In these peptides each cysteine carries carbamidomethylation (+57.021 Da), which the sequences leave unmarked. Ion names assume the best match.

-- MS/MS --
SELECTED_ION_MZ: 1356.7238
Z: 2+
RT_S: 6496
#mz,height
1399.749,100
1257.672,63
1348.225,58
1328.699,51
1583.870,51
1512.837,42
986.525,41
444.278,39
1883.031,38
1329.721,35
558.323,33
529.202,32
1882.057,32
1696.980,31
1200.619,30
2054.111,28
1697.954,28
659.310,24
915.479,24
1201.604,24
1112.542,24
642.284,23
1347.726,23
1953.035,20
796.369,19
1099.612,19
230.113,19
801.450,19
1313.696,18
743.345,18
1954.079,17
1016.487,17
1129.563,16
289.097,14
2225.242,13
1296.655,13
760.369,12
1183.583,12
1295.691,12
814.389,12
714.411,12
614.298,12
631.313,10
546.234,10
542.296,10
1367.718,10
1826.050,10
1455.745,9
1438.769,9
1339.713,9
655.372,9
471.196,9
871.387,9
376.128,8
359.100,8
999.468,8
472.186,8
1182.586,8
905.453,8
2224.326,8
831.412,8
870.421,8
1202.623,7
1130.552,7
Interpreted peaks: y4 at 444.28 | y5 at 558.32 | y7 at 714.41 | y8 at 801.45 | y9 at 915.48 | y10 at 986.53 | y11 at 1099.61 | y13 at 1257.67 | y14 at 1328.70 | y15 at 1399.75 | y16 at 1512.84 | y17 at 1583.87 | y18 at 1696.98 | y20 at 1882.06 | y22 at 2054.11 | b2 at 289.10 | b3 at 376.13 | b5 at 546.23 | b6 at 659.31 | b7 at 760.37 | b8 at 831.41 | b10 at 1016.49 | b11 at 1129.56 | b12 at 1200.62 | b13 at 1313.70 | b15 at 1455.75 | b3-NH3 at 359.10 | b4-H2O at 471.20 | b4-NH3 at 472.19 | b5-NH3 at 529.20 | b6-NH3 at 642.28 | b7-NH3 at 743.35 | b8-NH3 at 814.39 | b9-H2O at 870.42 | b9-NH3 at 871.39 | b10-NH3 at 999.47 | b11-NH3 at 1112.54 | b12-H2O at 1182.59 | b12-NH3 at 1183.58 | b13-H2O at 1295.69 | b13-NH3 at 1296.66 | b14-NH3 at 1367.72 | p-H2O++ at 1347.73 | p-NH3++ at 1348.23 | TAG internal at 230.11
Matches:
  QCSLGITAGQLAIAAGTIANSGVNPVTK (confidence 99%)
Precursor error: +2.0 ppm | Explained intensity: 78% | From protein: Glutaminase (glsA, A0A412XUB3) | Residues: 199-226 | Measured neutral mass: 2711.433 Da

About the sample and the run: The protease used was trypsin. MS2 spectra: HCD, acquired on Orbitrap Exploris 480.